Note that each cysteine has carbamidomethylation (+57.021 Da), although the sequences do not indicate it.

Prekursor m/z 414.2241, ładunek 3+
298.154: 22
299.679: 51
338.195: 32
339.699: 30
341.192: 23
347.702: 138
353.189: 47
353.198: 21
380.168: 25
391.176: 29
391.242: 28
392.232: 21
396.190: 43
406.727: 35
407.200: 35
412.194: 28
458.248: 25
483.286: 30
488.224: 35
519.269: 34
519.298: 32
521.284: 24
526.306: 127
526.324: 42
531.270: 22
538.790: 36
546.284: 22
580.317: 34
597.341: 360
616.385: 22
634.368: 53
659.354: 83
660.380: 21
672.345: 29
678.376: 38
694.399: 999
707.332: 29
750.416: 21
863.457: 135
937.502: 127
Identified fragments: {"694.399": "y6", "597.341": "y5", "347.702": "y6^2", "863.457": "y7-NH3", "526.306": "y4", "937.502": "y8", "396.190": "y3-NH3", "488.224": "internal FGWP", "580.317": "y5-NH3", "391.176": "internal FGW", "412.194": "internal GWPA"}
Proposed peptide: GVFGWPAIHTR
Chance of being right: 90%
Not ruled out: none
PTMs: none | Theoretical neutral mass: 1239.6513 Da | Mass error: -0.6 ppm | Matched intensity: 69% | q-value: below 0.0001 | Precursor neutral mass: 1239.650 Da

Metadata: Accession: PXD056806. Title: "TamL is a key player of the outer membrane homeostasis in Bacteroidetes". The biological material was derived from Flavobacterium johnsoniae. The study asks what the TamA-like lipoprotein TamL does in the Bacteroidota Flavobacterium johnsoniae, using an IPTG-controlled TamL depletion strain. Cells were grown with IPTG (TamL expressed) or without it (TamL depleted), and outer membrane fractions and outer membrane vesicles were compared by label-free proteomics, with lipidomics and pull-downs as further analyses. Sample conditions: medium: CYE medium. Digestion protease: trypsin. Mass spectrometer: timsTOF Pro.